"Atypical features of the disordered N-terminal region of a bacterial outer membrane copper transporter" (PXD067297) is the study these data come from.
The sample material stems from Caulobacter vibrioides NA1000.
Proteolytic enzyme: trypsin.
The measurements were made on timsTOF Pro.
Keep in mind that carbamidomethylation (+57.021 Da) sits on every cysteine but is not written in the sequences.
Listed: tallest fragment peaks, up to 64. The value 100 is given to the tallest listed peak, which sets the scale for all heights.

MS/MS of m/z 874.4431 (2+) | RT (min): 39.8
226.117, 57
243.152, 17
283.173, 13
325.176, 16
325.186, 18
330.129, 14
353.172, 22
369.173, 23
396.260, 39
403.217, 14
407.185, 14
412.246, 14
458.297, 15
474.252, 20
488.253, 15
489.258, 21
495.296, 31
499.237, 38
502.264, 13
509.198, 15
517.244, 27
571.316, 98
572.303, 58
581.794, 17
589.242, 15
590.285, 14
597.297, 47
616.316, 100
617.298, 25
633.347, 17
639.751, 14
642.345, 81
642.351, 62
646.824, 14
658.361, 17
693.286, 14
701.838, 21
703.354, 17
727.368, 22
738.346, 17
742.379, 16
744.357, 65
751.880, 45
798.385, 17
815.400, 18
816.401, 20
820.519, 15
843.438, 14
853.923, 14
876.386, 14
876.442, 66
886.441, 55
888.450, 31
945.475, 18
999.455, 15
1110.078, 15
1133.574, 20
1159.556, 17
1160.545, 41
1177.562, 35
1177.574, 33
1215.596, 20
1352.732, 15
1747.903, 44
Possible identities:
#1 NTVAMVQAAGYAPQVVE | 90%
Monoisotopic mass: 1746.8611 Da
Explained intensity: 37%
Cleavages seen: 8 of 16
Source protein: Arsenate reductase (CCNA_01571, A0A0H3C8A8)
Organism: Caulobacter vibrioides
Precursor neutral mass: 1746.872 Da
Cleavage: one end was not made by the enzyme
Order not shown by the fragments: N1-M5, G10-Y11, Q14-E17
Assignments: 325.186: internal PQV, 369.173: b(4)-NH3, 474.252: y(4), 499.237: b(5)-H2O, 517.244: b(5), 571.316: y(5), 616.316: b(6), 642.345: y(6), 744.357: b(7), 798.385: b(8)-NH3, 815.400: b(8), 886.441: b(9), 1159.556: b(12)-H2O, 1160.545: b(12)-NH3, 1177.562: b(12)